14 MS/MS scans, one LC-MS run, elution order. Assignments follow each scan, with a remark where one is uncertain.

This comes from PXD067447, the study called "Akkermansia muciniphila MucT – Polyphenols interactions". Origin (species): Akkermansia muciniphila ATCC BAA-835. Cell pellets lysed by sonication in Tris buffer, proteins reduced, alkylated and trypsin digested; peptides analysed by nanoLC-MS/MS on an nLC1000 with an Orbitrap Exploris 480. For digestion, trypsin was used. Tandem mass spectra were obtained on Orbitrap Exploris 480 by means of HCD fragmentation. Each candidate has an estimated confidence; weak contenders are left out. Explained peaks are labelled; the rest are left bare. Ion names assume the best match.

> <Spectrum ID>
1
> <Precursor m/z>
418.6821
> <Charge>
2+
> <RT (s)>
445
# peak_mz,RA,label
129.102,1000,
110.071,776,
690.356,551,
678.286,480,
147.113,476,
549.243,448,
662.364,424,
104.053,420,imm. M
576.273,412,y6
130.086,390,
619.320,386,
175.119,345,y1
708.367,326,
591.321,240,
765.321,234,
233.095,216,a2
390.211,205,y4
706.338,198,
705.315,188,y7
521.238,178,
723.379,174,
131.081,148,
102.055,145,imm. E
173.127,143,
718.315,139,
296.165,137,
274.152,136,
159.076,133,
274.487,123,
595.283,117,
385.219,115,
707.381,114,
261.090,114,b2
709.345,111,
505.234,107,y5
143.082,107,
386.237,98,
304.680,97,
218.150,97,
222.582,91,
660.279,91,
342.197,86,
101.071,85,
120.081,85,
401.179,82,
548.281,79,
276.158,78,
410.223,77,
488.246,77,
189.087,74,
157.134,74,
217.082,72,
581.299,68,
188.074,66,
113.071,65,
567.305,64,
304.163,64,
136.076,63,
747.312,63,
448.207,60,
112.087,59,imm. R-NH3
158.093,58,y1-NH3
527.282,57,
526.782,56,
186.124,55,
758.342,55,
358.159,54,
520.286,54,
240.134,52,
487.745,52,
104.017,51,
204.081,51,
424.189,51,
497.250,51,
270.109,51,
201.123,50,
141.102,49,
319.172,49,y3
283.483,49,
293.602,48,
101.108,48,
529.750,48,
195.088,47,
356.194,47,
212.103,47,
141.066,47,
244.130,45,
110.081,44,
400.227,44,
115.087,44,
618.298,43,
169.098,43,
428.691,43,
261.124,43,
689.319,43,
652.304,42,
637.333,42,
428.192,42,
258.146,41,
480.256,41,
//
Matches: {"MEADASGR": 0.90, "ASEMNER": 0.05}
Another sequence also explains some of the peaks.
Monoisotopic mass: 835.3494 Da
Precursor mass error: +0.3 ppm
Intensity explained: 17%
Order not shown by the fragments: S6-G7

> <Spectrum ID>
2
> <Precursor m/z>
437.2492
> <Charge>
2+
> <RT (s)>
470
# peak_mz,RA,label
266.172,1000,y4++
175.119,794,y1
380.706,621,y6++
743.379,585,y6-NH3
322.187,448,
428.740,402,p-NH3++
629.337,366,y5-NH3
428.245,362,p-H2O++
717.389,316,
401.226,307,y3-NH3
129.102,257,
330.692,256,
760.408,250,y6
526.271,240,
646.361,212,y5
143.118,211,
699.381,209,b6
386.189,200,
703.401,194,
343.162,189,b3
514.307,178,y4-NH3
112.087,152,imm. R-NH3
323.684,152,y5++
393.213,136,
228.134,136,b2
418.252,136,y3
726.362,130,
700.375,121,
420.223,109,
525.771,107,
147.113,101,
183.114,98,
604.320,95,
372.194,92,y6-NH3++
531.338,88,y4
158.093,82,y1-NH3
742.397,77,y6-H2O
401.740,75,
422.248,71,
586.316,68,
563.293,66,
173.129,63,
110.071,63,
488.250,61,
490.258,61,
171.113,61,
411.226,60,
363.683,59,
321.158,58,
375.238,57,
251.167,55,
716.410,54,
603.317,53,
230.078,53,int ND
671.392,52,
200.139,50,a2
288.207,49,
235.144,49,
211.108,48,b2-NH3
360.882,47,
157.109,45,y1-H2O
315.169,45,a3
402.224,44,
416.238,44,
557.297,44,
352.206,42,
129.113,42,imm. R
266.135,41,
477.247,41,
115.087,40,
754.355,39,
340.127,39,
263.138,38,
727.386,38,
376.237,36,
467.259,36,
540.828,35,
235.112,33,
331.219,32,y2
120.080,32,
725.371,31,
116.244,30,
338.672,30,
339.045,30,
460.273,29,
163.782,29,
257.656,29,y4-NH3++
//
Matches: {"INDISRR": 0.95}
Monoisotopic mass: 872.4828 Da
Precursor mass error: +1.2 ppm
Intensity explained: 57%
Order not shown by the fragments: none

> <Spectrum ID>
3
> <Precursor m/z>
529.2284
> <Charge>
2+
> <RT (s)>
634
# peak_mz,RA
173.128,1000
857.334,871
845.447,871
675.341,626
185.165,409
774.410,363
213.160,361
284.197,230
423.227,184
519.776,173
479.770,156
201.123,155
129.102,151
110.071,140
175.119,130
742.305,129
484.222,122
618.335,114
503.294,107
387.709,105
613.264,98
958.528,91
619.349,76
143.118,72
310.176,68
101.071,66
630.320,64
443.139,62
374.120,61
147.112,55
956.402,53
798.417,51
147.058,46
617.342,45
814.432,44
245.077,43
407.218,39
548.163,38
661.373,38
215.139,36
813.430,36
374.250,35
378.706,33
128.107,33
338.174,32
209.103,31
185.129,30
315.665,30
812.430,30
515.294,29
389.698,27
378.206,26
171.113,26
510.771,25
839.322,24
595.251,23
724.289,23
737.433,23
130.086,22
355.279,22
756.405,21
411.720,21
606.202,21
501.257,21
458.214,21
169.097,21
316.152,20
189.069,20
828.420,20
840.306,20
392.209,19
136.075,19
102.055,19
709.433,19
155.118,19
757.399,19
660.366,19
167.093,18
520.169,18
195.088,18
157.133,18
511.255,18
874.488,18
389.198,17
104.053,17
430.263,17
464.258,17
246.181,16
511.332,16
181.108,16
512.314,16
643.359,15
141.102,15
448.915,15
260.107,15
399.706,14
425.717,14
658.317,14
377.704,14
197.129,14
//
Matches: unknown
A peptide near this m/z would explain some peaks: VLAVGDEAKR (2+, m/z 529.30): y1 175.12, b2 213.16, b3 284.20, y3 374.25, y4 503.29, y6 675.34, y7 774.41, y8 845.45, y9 958.53

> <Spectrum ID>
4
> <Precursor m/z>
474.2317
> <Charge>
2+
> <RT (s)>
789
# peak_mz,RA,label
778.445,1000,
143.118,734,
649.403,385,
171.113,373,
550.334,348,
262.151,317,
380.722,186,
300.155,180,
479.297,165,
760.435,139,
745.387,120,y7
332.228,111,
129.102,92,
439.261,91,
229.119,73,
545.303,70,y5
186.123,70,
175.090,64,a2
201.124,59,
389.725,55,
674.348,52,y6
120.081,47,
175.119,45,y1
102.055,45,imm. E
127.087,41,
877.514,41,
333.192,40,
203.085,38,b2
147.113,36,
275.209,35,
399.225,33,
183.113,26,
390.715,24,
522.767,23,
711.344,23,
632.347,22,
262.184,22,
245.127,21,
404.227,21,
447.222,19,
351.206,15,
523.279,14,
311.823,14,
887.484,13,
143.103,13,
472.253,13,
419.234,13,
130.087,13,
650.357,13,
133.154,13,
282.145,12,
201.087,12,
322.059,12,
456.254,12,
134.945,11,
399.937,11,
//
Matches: {"AMAEGALER": 0.40, "anything else": 0.60}

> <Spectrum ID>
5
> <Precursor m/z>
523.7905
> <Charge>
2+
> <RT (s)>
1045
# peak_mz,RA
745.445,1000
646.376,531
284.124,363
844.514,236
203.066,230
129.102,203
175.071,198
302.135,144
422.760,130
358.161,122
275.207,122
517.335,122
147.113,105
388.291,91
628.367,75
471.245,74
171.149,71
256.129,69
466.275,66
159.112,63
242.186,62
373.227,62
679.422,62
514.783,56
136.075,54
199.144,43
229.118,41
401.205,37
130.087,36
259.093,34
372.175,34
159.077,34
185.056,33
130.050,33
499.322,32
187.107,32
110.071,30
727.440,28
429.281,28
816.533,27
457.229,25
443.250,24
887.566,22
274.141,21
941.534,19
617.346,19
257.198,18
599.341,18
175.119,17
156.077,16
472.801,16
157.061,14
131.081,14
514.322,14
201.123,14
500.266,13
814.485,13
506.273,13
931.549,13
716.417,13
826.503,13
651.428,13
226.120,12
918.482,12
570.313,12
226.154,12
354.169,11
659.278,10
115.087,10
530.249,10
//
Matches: unassigned

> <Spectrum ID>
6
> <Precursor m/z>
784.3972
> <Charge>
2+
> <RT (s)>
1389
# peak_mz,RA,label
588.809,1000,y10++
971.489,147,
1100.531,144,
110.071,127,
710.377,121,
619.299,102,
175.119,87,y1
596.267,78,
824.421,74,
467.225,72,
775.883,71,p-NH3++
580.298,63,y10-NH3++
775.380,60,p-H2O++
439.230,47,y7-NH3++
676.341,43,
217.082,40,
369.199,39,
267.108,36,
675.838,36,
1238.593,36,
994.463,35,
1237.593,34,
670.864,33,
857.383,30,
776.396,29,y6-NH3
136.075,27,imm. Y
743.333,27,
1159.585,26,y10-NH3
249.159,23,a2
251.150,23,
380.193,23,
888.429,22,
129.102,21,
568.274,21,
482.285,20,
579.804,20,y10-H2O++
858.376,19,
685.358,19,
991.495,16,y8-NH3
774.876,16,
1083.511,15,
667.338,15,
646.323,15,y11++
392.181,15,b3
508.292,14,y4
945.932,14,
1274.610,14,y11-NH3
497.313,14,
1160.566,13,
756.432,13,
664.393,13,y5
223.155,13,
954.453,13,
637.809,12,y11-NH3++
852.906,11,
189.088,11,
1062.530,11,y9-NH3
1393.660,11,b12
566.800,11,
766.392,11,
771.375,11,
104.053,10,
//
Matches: {"YLDPANTERFVSR": 0.80, "anything else": 0.20}

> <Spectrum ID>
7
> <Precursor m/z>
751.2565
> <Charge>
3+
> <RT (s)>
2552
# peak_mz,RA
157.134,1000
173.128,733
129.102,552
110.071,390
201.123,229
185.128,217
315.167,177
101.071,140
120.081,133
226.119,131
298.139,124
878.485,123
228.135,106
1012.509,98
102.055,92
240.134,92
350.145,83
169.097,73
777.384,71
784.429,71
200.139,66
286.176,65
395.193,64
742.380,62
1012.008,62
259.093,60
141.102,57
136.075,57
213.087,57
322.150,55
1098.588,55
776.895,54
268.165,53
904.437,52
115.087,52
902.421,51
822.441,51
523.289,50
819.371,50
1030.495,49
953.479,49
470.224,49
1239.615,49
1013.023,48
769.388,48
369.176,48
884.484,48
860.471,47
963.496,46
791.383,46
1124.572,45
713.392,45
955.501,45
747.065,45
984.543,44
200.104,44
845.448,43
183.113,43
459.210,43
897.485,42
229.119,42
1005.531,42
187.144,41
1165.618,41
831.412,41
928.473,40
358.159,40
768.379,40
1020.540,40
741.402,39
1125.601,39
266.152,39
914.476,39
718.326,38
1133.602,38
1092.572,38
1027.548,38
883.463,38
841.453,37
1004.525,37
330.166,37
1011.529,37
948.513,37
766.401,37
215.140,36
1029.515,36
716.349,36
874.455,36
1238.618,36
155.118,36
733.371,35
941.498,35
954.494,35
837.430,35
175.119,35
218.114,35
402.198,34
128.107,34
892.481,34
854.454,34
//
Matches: unassigned

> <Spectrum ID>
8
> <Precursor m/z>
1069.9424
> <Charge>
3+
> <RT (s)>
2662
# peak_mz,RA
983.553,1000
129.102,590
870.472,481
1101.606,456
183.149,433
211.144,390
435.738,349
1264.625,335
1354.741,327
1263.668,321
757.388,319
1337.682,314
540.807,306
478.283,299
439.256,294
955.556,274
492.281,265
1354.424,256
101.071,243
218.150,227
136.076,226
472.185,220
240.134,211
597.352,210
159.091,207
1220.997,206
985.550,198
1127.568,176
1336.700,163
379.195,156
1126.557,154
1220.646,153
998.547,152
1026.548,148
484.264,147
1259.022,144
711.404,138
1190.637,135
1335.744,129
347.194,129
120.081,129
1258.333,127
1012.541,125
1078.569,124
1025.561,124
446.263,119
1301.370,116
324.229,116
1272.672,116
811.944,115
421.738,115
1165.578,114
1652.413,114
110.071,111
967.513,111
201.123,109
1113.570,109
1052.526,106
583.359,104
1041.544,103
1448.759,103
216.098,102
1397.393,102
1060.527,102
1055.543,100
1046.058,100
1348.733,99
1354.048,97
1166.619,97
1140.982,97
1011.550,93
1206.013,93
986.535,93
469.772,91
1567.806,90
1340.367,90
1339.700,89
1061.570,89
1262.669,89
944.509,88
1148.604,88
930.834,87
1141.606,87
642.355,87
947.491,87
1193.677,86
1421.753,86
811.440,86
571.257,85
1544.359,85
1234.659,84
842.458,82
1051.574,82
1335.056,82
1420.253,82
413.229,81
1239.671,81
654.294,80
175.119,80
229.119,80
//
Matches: not identified

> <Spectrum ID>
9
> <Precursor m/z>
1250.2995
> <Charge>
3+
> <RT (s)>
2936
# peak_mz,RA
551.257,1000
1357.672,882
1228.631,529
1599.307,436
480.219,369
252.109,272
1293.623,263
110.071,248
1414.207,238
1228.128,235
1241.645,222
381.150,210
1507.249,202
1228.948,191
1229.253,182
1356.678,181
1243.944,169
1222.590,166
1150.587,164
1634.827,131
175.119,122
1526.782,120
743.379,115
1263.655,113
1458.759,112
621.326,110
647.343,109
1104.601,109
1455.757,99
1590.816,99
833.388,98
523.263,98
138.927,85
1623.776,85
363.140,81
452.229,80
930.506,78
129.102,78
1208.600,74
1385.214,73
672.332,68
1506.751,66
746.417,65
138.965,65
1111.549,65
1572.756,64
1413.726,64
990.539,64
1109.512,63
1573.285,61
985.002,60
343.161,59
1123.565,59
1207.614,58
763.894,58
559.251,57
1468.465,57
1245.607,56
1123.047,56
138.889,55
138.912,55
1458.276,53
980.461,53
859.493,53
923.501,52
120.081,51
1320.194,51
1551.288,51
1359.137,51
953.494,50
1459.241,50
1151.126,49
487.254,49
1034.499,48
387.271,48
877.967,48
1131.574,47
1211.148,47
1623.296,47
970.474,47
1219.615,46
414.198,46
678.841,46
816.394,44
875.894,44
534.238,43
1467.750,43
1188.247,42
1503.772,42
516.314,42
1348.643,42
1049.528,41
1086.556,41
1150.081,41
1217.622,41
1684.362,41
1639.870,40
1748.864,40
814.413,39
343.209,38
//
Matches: unknown

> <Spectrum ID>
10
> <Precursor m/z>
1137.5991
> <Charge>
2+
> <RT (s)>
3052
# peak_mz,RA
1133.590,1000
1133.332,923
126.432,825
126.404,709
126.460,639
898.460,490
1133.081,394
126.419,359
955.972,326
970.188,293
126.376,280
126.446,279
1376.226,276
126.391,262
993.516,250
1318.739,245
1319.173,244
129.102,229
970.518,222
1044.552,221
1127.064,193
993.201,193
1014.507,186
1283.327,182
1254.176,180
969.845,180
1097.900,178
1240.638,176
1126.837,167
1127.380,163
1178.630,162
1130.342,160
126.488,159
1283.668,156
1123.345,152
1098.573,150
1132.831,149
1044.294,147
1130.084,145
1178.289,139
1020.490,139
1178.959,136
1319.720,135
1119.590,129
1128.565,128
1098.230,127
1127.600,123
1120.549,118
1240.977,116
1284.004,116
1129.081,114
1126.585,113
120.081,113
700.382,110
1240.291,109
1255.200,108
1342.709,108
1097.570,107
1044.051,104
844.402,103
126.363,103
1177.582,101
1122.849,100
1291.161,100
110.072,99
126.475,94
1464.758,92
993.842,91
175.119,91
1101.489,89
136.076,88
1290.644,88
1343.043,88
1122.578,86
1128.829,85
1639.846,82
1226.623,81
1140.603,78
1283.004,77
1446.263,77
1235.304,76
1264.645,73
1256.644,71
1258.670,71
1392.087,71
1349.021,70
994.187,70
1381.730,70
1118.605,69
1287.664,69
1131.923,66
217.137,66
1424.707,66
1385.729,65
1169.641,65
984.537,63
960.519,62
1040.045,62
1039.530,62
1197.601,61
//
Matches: no peptide assigned

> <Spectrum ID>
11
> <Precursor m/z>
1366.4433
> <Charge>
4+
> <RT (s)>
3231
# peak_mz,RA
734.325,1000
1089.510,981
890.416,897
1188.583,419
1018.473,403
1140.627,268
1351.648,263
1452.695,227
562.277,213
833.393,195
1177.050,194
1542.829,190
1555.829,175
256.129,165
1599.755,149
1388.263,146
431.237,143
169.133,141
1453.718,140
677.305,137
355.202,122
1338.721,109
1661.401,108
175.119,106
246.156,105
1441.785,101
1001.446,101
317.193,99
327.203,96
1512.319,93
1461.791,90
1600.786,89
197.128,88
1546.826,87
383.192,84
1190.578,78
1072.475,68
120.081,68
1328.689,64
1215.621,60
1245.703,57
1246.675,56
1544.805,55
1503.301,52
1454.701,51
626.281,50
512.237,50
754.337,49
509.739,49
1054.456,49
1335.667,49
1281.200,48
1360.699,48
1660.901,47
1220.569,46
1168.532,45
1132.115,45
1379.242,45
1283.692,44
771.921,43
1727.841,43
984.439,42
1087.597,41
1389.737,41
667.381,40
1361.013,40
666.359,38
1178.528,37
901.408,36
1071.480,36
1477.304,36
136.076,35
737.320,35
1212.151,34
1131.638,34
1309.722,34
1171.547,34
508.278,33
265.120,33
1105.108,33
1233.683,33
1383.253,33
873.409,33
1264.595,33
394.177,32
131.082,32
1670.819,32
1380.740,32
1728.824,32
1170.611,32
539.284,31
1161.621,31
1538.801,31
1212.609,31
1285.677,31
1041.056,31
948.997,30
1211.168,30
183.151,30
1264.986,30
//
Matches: no peptide assigned

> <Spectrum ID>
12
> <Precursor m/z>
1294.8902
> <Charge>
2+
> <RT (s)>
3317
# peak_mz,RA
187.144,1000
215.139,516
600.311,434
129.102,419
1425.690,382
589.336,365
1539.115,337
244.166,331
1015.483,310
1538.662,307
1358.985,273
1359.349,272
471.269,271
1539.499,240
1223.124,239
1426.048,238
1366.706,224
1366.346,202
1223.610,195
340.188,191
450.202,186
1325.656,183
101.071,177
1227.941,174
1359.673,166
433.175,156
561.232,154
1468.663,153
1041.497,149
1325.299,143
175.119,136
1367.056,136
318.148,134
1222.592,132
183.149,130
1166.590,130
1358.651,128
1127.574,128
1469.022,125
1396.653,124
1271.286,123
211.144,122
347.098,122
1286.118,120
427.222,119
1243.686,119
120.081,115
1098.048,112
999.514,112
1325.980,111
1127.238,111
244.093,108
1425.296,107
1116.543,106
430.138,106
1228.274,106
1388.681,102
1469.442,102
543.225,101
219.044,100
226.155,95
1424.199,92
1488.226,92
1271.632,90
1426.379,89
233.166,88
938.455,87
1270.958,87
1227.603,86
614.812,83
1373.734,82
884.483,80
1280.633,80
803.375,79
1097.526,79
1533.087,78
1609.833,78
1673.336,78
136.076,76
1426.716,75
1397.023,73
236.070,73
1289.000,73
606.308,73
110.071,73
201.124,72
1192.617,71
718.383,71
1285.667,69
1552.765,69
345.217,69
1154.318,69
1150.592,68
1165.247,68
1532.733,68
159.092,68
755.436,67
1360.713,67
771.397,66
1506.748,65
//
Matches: no confident match

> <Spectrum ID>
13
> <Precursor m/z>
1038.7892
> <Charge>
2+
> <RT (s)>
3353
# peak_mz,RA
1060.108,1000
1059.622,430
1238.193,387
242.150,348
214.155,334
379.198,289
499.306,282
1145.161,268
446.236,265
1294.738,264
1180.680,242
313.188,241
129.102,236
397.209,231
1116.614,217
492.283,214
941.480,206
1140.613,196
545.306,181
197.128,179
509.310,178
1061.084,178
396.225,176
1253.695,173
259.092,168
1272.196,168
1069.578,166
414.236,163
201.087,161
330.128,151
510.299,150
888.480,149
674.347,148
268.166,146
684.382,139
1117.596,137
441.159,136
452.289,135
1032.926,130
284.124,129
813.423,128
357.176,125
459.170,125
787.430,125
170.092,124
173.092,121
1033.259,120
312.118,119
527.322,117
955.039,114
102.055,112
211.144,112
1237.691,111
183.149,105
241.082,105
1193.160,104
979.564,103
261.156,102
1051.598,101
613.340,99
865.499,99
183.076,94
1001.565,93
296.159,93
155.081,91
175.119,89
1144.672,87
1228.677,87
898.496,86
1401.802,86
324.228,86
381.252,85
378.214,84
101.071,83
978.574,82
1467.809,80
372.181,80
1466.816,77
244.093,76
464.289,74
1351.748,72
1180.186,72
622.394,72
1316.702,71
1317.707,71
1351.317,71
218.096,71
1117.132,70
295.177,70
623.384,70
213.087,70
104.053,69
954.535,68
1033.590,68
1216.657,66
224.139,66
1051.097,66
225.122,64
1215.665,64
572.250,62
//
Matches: unassigned
A peptide near this m/z would explain some peaks: QLATLIDAGLPLLQSLNVLAKQEANPNLR (3+, m/z 1038.60): y1 175.12, b2 242.15, b3 313.19, b4 414.24, b5 527.32, y5 613.34, y6 684.38, y7 813.42, y8 941.48, y9 1069.58, y10 1140.61, y11 1253.70, y13 1466.82

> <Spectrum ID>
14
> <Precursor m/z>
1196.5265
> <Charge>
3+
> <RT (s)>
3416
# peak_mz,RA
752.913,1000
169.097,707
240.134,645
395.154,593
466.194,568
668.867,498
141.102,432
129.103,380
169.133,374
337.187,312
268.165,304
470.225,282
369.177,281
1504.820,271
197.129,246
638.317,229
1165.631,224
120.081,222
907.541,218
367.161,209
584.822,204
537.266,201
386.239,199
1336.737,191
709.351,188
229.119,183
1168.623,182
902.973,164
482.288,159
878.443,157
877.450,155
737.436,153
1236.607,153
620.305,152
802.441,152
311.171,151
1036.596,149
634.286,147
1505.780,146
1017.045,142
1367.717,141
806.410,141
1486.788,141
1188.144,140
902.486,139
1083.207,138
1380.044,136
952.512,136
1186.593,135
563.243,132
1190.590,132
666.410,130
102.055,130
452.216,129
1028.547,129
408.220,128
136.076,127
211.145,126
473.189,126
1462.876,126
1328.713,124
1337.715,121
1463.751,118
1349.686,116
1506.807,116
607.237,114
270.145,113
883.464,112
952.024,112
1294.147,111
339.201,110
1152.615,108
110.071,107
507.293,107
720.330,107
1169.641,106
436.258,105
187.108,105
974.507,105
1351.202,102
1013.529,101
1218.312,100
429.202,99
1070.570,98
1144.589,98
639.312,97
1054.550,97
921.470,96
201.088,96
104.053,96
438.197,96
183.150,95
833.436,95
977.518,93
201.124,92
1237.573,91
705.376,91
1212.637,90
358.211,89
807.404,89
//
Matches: unknown